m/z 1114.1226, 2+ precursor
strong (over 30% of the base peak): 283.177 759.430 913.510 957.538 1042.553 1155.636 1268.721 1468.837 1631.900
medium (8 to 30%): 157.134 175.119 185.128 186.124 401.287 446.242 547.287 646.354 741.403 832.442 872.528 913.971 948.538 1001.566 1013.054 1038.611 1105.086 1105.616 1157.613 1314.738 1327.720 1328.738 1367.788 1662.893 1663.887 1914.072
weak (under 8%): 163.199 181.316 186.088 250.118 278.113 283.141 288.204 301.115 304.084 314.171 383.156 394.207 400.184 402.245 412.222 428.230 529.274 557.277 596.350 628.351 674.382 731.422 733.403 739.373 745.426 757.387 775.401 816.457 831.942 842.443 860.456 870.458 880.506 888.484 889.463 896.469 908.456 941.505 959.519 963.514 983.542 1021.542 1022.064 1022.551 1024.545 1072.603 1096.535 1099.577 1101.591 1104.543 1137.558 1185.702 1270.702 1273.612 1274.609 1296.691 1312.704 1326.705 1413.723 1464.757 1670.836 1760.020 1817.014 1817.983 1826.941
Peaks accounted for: 175.119 (y(1) +R) | 288.204 (y(2) +L) | 401.287 (y(3) +L) | 674.382 (y(6) +SAD) | 745.426 (y(7) +A) | 816.457 (y(8) +A) | 913.510 (y(9) +P) | 1042.553 (y(10) +E) | 1155.636 (y(11) +L) | 1268.721 (y(12) +I) | 1367.788 (y(13) +V) | 1468.837 (y(14) +T) | 1631.900 (y(15) +Y) | 880.506 (y(16)++ +K) | 1817.014 (y(17) +G) | 1914.072 (y(18) +P) | 957.538 (y(18)++) | 1022.064 (y(19)++ +E) | 185.128 (b(2) +AI) | 314.171 (b(3) +E) | 860.456 (b(8)) | 959.519 (b(9) +V) | 1072.603 (b(10) +I) | 1314.738 (b(12) +LE) | 1826.941 (b(18)) | 1024.545 (y(10)-H2O) | 948.538 (y(18)-H2O++) | 1013.054 (y(19)-H2O++) | 842.443 (b(8)-H2O) | 941.505 (b(9)-H2O) | 733.403 (b(14)-NH3++) | 157.134 (a(2)) | 1105.616 (prec-NH3++) | 186.124 (int(GK)) | 283.177 (int(PGK)) | 412.222 (int(EPGK)) | 446.242 (int(PGKY)) | 547.287 (int(PGKYT)) | 646.354 (int(PGKYTV))
Suggested sequence: AIEPGKYTVILEPAASADLLR (99%)
Formula: C101H167N25O31
Mass error: +2.1 ppm
Bonds covered: 17 of 20
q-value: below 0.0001
Observed mass: 2226.231 Da
Order not shown by the fragments: A1-I2, S16-D18

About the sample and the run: The sample was sourced from Maribacter sp. MAR_2009_72. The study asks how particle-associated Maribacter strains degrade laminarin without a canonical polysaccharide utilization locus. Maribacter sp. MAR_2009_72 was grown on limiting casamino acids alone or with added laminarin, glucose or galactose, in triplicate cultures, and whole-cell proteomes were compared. The proteins underwent trypsin digestion. Peptides were fragmented with HCD and the spectra were recorded on Q Exactive HF.